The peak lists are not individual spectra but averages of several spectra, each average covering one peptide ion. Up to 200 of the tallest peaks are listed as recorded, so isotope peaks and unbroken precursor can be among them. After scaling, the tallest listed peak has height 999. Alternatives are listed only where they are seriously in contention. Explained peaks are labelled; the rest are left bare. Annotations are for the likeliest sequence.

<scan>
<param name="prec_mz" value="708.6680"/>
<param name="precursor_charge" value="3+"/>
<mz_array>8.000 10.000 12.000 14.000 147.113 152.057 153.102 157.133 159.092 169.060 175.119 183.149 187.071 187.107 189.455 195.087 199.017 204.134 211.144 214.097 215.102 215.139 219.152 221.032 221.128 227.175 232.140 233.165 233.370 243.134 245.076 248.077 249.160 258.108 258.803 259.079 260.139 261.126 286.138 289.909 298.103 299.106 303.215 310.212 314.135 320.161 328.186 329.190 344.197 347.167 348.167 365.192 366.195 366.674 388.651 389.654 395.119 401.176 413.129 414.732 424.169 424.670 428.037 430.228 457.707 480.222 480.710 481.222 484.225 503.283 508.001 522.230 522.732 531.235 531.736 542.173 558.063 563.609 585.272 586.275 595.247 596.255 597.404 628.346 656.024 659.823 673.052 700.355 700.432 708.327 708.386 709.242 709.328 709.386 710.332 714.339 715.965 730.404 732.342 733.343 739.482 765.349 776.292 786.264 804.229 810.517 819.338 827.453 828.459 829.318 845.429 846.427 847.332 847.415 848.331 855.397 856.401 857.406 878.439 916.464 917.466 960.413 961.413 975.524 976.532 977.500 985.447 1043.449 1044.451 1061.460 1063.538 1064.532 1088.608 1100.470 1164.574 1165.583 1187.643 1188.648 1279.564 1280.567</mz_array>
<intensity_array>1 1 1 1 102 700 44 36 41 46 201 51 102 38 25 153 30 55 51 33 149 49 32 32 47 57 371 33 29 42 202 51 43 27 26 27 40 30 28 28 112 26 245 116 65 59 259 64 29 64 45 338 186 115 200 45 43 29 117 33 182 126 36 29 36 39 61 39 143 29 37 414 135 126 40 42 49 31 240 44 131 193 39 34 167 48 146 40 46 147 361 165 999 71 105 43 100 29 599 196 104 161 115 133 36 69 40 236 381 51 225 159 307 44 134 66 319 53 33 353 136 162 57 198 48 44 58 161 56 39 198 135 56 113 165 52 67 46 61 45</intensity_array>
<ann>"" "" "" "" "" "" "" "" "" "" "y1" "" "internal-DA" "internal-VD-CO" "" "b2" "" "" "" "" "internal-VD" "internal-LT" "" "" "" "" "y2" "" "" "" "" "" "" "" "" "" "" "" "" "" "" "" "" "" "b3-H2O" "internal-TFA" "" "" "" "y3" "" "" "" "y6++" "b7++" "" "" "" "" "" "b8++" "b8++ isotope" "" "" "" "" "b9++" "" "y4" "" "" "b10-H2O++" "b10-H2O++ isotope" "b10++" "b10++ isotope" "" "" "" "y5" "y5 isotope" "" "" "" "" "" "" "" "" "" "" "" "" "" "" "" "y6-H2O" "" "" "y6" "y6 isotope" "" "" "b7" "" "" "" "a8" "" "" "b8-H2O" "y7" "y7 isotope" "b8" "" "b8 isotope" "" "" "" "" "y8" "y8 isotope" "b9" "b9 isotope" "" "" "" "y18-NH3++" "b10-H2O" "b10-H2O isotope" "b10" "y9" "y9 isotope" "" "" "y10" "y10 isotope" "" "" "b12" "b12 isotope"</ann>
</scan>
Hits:
1. HGHVDDDALTFAIFTHDGR (99%)
Modifications: none | Elemental formula: C93H134N28O30 | Calculated monoisotopic mass: 2122.9821 Da | From protein: Sensor protein QseC (qseC, P40719) | Order not shown by the fragments: H1-G2, H3-D7

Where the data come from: Derived from Escherichia coli. Acquired with HCD fragmentation.